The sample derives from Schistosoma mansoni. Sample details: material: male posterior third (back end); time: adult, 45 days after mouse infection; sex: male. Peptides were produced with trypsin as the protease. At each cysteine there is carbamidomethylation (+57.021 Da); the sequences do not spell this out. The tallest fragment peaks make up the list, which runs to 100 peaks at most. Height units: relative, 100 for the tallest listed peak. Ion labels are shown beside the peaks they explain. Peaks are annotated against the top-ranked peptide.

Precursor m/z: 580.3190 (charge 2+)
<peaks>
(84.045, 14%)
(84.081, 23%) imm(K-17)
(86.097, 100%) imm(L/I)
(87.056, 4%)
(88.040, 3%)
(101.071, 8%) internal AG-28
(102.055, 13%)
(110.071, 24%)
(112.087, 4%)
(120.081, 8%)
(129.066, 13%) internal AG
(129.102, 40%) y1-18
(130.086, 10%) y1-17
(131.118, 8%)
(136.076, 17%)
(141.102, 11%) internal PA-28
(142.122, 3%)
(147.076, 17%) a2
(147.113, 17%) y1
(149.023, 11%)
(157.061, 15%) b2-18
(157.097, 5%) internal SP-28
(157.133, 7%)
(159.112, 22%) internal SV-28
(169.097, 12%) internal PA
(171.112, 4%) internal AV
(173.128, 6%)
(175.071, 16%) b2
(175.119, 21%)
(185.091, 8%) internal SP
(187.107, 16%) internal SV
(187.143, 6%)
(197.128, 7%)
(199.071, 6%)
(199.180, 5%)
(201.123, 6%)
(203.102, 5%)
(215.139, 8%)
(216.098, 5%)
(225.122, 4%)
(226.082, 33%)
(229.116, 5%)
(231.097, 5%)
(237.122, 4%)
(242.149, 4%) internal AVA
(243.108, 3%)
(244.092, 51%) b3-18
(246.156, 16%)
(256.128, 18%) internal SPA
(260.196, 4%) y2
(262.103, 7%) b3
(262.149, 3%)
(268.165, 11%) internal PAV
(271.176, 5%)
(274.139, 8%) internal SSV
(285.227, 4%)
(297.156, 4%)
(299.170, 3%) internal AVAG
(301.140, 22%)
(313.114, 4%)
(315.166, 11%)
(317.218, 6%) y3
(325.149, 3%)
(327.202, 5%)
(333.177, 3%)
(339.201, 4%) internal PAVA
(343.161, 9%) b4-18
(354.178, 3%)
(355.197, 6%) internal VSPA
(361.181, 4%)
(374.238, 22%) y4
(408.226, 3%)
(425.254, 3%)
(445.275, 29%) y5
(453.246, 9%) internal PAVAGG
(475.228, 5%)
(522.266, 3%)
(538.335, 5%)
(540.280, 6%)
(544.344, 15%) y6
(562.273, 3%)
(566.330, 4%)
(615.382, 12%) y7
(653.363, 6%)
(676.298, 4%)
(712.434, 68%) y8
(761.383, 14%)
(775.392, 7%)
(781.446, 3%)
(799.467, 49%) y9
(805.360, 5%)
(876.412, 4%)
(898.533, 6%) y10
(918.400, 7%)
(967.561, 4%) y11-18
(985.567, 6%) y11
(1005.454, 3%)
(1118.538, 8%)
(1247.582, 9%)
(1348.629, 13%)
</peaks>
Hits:
* SSSVSPAVAGGIK (confidence 0.99)
Modifications: none
Precursor mass error: -0.9 ppm
Share of listed intensity explained: 61%
Cleavages seen: 11 of 12
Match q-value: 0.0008
Protein's organism: Schistosoma mansoni
Specificity: one end was not made by the enzyme
Order not shown by the fragments: none